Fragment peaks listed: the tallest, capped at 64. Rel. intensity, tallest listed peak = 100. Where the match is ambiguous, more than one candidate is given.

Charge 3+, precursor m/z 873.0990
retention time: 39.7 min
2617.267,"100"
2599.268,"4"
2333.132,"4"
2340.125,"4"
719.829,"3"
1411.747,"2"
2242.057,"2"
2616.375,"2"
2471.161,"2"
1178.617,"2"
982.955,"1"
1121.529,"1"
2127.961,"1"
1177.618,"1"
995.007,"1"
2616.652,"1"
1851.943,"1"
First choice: GGGLSADAHHMTAPHPEGLGAYLVMK [0.90]
Molecular formula: C114H177N33O34S2 | Calculated mass: 2616.2577 Da | Precursor mass error: +6.7 ppm | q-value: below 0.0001 | Taxon: Chryseobacterium nematophagum | Stretches of unproven order: G1-L4, S5-A8, H10-A13, P14-H15, P16-A21, L23-V24
Fragment matches:
- y11, 1177.618
- y13, 1411.747
- y17, 1851.943
- y18^2+, 995.007
- y22, 2333.132
- b21^2+, 982.955
- b22, 2127.961
- b24, 2340.125
- b25, 2471.161
- parent, 2617.267
- y11 iso1, 1178.617

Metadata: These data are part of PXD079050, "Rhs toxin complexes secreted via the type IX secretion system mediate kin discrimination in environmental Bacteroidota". The sample was taken from Chryseobacterium nematophagum. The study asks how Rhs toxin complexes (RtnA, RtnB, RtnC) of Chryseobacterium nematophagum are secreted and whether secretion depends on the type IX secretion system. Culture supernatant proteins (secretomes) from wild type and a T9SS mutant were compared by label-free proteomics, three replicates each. Sample conditions: material: culture supernatant (secreted proteins); genotype: wild type; time: overnight culture; extract: TCA precipitation. The sample was digested using trypsin. The instrument used was timsTOF HT.